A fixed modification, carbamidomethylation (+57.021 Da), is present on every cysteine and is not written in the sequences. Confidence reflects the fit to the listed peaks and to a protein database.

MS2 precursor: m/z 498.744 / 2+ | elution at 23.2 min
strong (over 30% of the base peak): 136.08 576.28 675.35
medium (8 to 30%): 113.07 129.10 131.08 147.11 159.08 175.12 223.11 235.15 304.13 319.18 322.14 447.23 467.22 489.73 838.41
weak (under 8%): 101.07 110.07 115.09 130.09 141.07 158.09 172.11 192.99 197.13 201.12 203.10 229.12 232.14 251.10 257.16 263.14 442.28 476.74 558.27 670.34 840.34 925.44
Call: ASYVEQSGR
Reliability: confident
Elemental formula: C41H65N13O16
Monoisotopic mass: 995.4672 Da
From protein: Repetin (RPTN, Q6XPR3)
Protein positions: 607-615
Organism: Homo sapiens
Measured neutral mass: 995.473 Da
Ions assigned: y1 175.12, y2 232.14, y3 319.18, y4 447.23, y5 576.28, y6 675.35, y7 838.41, y8 925.44, b2 159.08, b3 322.14, y1-NH3 158.09, y5-H2O 558.27, b2-H2O 141.07, b3-H2O 304.13, a2 131.08, int(VE-CO) 201.12, int(SY-CO) 223.11, int(VE) 229.12, int(YV-CO) 235.15, int(SY) 251.10, int(YV) 263.14, immonium Q 101.07, immonium Y 136.08

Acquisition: Sample from Homo sapiens. Conditions of this sample: material: saliva; clinical group: healthy; fraction: 5. The proteins had been digested by trypsin. How were the ions fragmented? By HCD.